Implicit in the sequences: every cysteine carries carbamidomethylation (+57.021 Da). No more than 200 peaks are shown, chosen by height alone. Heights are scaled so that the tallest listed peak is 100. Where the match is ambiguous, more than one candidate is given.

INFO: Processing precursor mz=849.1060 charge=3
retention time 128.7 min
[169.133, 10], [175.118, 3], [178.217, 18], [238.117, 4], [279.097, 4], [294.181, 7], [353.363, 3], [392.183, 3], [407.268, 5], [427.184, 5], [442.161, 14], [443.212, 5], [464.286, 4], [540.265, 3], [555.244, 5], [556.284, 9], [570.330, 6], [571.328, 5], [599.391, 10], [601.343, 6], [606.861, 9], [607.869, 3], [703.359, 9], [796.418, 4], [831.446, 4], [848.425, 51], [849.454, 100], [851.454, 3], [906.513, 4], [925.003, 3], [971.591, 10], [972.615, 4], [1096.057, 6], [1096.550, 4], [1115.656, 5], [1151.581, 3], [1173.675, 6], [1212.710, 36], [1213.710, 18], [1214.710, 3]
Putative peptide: ASPVNDIFCQ[Deamidated]SLPGSPFKPLTLR
How sure: leaning
Close rivals: ASPVN[Deamidated]DIFCQSLPGSPFKPLTLR (doubtful)
Positional isomers that this scan does not fully resolve.
From protein: Endoplasmic reticulum lectin 1 (ERLEC1, Q96DZ1)
Protein positions: 253-275
Matched peaks (top candidate): y1 175.118 | y5 599.391 | y8 971.591 | y10 1115.656 | y11 1212.710 | y11++ 606.861 | y15++ 851.454 | y16++ 925.003 | y19++ 1096.057 | y21+++ 796.418 | b3-H2O 238.117 | y19++ M+1 1096.550 | y11 M+1 1213.710 | y11 M+2 1214.710

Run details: Sample organism: Homo sapiens. The peptides result from digestion with trypsin. Run on Orbitrap Fusion Lumos.